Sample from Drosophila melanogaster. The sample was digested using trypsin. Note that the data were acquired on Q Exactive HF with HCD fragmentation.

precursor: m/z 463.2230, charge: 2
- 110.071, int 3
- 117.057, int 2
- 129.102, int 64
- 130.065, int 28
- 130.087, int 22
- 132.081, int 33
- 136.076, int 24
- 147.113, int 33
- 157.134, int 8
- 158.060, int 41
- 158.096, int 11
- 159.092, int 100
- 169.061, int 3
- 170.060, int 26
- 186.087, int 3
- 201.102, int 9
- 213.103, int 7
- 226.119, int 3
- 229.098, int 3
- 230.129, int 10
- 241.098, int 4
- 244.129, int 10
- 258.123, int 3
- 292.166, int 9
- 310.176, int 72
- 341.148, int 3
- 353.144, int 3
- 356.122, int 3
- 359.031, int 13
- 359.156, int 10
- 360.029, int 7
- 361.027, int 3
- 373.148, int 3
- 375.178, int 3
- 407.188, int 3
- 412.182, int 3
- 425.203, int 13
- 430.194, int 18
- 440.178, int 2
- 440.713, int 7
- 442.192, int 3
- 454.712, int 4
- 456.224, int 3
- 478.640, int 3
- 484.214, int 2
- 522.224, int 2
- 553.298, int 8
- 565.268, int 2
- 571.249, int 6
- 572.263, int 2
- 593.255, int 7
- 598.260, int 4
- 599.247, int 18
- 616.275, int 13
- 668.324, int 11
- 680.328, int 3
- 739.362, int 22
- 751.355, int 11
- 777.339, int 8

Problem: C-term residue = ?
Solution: Lysine [K].

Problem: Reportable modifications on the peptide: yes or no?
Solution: No reportable modification.

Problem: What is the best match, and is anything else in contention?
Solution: WADKDYK (99%)

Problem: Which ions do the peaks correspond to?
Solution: y1 +K 147.11 | y2 +Y 310.18 | y3 +D 425.20 | y4 +K 553.30 | y5 +D 668.32 | y6 +A 739.36 | b2 +WA 258.12 | b3 +D 373.15 | b5 +KD 616.28 | y1-H2O 129.10 | y1-NH3 130.09 | y2-H2O 292.17 | y3-H2O 407.19 | b4-NH3 484.21 | b5-H2O 598.26 | b5-NH3 599.25 | a2 230.13 | precursor-NH3 2+ 454.71 | internal-DK 244.13 | internal-DKD 359.16 | internal-ADKD 430.19 | imm Y 136.08 | imm W 159.09

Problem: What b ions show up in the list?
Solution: b2, b3 and b5.

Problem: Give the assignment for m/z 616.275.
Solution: The peak at m/z 616.275 belongs to b5, i.e. the first 5 residues (WADKD), charge 1+.

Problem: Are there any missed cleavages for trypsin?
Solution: The peptide has 1, after K4.

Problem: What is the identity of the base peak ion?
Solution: m/z 159.092: imm W, the immonium ion of tryptophan.